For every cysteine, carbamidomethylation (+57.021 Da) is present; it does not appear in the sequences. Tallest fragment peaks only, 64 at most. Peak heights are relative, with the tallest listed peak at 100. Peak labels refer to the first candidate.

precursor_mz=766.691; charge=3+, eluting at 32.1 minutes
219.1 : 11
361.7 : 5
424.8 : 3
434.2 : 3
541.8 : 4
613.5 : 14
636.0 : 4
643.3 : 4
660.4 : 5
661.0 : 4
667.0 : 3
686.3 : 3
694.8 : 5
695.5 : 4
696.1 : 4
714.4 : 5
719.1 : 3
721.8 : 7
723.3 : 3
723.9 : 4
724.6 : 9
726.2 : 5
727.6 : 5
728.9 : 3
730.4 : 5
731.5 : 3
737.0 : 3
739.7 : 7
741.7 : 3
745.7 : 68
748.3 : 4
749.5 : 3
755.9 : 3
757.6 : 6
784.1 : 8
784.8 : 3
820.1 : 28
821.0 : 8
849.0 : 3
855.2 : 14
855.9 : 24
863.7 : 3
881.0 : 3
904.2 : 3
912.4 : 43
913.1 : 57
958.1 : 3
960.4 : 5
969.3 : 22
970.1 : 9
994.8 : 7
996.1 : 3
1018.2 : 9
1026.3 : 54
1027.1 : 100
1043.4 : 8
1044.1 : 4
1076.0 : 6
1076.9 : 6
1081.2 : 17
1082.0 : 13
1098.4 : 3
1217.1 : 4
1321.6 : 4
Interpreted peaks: 784.1 y14^2 | 820.1 y15^2 +A | 855.9 y16^2 +A | 912.4 y17^2 +N | 969.3 y18^2 +L | 1026.3 y19^2 +D | 1076.0 y20^2 +V | 660.4 b6 | 643.3 b6-17 | 219.1 a2 | 1018.2 b19-18^2 or y19-17^2
Peptide: M[Oxidation]VDLNAADVEAAMRM[Dioxidation]VEGTAR
How sure: 25%
Other candidates: M[Oxidation]VDLNAADVEAAM[Dioxidation]RMVEGTAR, probability 10%; other, probability 65%
Measured neutral mass: 2297.051 Da

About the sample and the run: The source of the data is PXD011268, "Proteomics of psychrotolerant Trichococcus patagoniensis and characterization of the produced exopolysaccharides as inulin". Source organism: Trichococcus patagoniensis. Experimental condition: strain: DSM 18806T; material: cells; treatment: growth at 30 °C; extract: French press lysate, in-gel tryptic digest; fraction: gel slice d. The digestion used trypsin. The instrument in this experiment was LTQ Orbitrap; ions were fragmented by CID. Fragment masses are of low resolution, good to about 0.5 m/z.